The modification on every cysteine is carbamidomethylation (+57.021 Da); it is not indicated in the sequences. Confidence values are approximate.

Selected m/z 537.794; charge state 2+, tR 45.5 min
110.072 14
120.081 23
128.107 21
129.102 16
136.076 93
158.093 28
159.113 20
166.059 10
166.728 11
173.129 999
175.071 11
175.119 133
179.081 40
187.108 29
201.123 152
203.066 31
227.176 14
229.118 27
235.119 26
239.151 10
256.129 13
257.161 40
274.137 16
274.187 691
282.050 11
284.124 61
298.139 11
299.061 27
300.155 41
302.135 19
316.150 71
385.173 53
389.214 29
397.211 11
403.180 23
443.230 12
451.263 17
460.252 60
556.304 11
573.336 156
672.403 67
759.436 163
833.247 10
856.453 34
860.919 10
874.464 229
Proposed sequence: SLDSVLADVR
Estimated confidence: 99%
Alternative assignments: none found
Mods: none | Chemical formula: C45H79N13O17 | Calculated monoisotopic mass: 1073.5717 Da | Intensity explained: 89% | Measured neutral mass: 1073.573 Da
Annotated peaks:
158.09,y1-NH3
159.11,int(SV-CO)
173.13,a2
175.07,int(DS-CO)
175.12,y1
187.11,int(SV)
201.12,b2
203.07,int(DS)
229.12,int(LD)
257.16,y2-NH3
274.19,y2
284.12,int(DSV-H2O)
298.14,b3-H2O
300.16,int(LAD)
302.14,int(DSV)
316.15,b3
385.17,b4-H2O
389.21,y3
403.18,b4
460.25,y4
556.30,y5-NH3
573.34,y5
672.40,y6
759.44,y7
856.45,y8-H2O
874.46,y8

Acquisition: This one is from Homo sapiens. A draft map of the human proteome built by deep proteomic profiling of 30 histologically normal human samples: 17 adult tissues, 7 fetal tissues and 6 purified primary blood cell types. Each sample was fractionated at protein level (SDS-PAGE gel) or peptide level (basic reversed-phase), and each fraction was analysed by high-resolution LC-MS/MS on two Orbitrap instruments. Recorded for this sample: clinical group: histologically normal; time: adult; material: monocytes; extract: basic reversed-phase peptide fractionation; method: basic reversed-phase fractionation, LTQ Orbitrap Velos; fraction: 06. Fragmentation method: HCD.